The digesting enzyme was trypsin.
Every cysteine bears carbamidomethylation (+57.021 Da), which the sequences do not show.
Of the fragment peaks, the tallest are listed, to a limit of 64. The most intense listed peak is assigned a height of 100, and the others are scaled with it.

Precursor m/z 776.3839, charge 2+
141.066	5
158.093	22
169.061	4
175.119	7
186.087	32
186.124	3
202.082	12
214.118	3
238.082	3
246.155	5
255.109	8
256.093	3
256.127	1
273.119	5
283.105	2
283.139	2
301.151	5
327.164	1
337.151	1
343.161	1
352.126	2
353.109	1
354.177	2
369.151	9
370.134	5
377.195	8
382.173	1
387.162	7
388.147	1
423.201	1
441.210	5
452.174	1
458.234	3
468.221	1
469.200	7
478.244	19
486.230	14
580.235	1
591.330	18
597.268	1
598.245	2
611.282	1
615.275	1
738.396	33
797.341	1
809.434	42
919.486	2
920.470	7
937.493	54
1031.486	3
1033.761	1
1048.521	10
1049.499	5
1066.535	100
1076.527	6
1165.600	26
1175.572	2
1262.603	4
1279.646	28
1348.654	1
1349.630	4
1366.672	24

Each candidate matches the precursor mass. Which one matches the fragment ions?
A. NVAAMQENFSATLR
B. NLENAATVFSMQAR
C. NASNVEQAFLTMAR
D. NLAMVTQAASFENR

Choose C, NASNVEQAFLTMAR. Matched b and y ions stand at 2 for A, 2 for B, 18 for C and 1 for D.

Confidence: 0.99
Explained peaks: y1 = 175.119; y2 = 246.155; y3 = 377.195; y4 = 478.244; y5 = 591.330; y6 = 738.396; y7 = 809.434; y8 = 937.493; y9 = 1066.535; y10 = 1165.600; y11 = 1279.646; y12 = 1366.672; b2 = 186.087; b3 = 273.119; b4 = 387.162; b5 = 486.230; b6 = 615.275; b11 = 1175.572; y8-H2O = 919.486; y8-NH3 = 920.470; y9-H2O = 1048.521; y9-NH3 = 1049.499; b2-NH3 = 169.061; b3-H2O = 255.109; b3-NH3 = 256.093; b4-H2O = 369.151; b4-NH3 = 370.134; b5-H2O = 468.221; b5-NH3 = 469.200; b6-H2O = 597.268; b6-NH3 = 598.245; b8-NH3 = 797.341; a2 = 158.093; a5 = 458.234; internal-NV-CO = 186.124; internal-SN = 202.082; internal-NV = 214.118; internal-SNV-H2O = 283.139; internal-SNV = 301.151; internal-NVE = 343.161